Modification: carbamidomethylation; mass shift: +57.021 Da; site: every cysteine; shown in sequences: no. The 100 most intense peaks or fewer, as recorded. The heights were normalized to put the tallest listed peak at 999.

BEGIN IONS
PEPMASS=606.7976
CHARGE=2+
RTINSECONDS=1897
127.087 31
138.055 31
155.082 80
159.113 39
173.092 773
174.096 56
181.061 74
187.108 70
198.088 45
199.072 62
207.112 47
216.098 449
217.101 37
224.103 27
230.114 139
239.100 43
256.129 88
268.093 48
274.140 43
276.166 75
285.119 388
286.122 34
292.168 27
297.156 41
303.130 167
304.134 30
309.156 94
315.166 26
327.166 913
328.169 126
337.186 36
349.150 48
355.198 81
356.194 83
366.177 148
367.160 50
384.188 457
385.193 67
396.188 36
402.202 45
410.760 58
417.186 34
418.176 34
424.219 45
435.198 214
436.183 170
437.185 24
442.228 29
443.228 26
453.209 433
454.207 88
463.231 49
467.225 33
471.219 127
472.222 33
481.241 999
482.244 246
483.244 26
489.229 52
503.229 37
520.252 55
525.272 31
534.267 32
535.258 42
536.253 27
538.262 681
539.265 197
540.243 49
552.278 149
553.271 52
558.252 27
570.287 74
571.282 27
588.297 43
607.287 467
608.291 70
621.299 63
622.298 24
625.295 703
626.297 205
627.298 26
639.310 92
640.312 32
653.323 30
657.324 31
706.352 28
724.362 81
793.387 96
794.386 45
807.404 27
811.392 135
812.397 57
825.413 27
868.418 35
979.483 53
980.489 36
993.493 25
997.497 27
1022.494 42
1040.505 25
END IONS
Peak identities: 155.082 [y(2)-H2O], 159.113 [int. SV-CO], 173.092 [y(2)], 174.096 [y(2) M+1], 187.108 [int. SV], 198.088 [b(2)-H2O], 199.072 [b(2)-NH3], 216.098 [b(2)], 217.101 [b(2) M+1], 230.114 [y(3)], 256.129 [int. SVS-H2O], 274.140 [int. SVS], 285.119 [b(3)-H2O], 286.122 [b(3)-H2O M+1], 297.156 [int. QSV-H2O], 303.130 [b(3)], 304.134 [b(3) M+1], 309.156 [y(4)-H2O], 315.166 [int. QSV], 327.166 [y(4)], 328.169 [y(4) M+1], 384.188 [y(5)], 385.193 [y(5) M+1], 402.202 [b(4)], 471.219 [b(5)-H2O], 472.222 [b(5)-H2O M+1], 481.241 [y(6)], 482.244 [y(6) M+1], 483.244 [y(6) M+2], 489.229 [b(5)], 538.262 [y(7)], 539.265 [y(7) M+1], 570.287 [b(6)-H2O], 588.297 [b(6)], 625.295 [y(8)], 626.297 [y(8) M+1], 627.298 [y(8) M+2], 657.324 [b(7)-H2O], 706.352 [y(9)-H2O], 724.362 [y(9)], 793.387 [y(10)-H2O], 794.386 [y(10)-H2O M+1], 811.392 [y(10)], 812.397 [y(10) M+1], 868.418 [b(10)-H2O], 979.483 [y(12)-H2O], 980.489 [y(12)-H2O M+1], 997.497 [y(12)], 1022.494 [b(12)-H2O], 1040.505 [b(12)]
Peptide: SQSVSVSGPGPGPG
Confidence in the match: 99%
Matched intensity: 71% | Backbone bonds with an ion: 11 of 13 | Neutral mass: 1211.581 Da

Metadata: Organism: Homo sapiens. The fragmentation method was HCD.